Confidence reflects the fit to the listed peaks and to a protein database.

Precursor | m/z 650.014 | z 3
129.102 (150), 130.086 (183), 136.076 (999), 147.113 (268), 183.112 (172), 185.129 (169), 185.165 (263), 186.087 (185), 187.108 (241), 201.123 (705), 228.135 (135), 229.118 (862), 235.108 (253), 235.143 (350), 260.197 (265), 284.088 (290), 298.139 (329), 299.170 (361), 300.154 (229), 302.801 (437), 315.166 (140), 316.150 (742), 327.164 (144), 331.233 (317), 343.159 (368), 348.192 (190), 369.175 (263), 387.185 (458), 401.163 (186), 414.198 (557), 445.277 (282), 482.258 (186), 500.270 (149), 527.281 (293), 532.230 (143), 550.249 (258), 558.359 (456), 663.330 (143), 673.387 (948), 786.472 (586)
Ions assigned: 147.113 [y1], 260.197 [y2], 331.233 [y3], 445.277 [y4], 558.359 [y5], 673.387 [y6], 786.472 [y7], 201.123 [b2], 316.150 [b3], 500.270 [b5], 663.330 [b6], 129.102 [y1-H2O], 130.086 [y1-NH3], 183.112 [b2-H2O], 298.139 [b3-H2O], 482.258 [b5-H2O], 185.129 [int. LA], 186.087 [int. NA], 228.135 [int. LN], 229.118 [int. DL], 235.108 [int. AY], 299.170 [int. LNA], 300.154 [int. DLA], 343.159 [int. DLN], 348.192 [int. LAY], 387.185 [int. SDLA], 401.163 [int. VEGD], 414.198 [int. DLNA], 136.076 [imm. Y]
Candidate: LSDLAYVEGDVIDLNALK
ID confidence: confident
Other possibilities: none in contention
Modified residues: none | Explained intensity: 79% | Cleavages seen: 11 of 17 | From protein: Large ribosomal subunit protein uL15 (rplO, B4F1K3) | Residues: 79-96 | Neutral mass: 1947.020 Da | Stretches of unproven order: L1-S2, L4-A5, V7-V11

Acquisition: The study covers Candida albicans and Proteus mirabilis HI4320. Sample conditions: strain: HI4320; medium: KBM cell culture medium; treatment: none (unconditioned medium); time: 5 h. The protease here was trypsin. Tandem mass spectra were obtained on Q Exactive HF.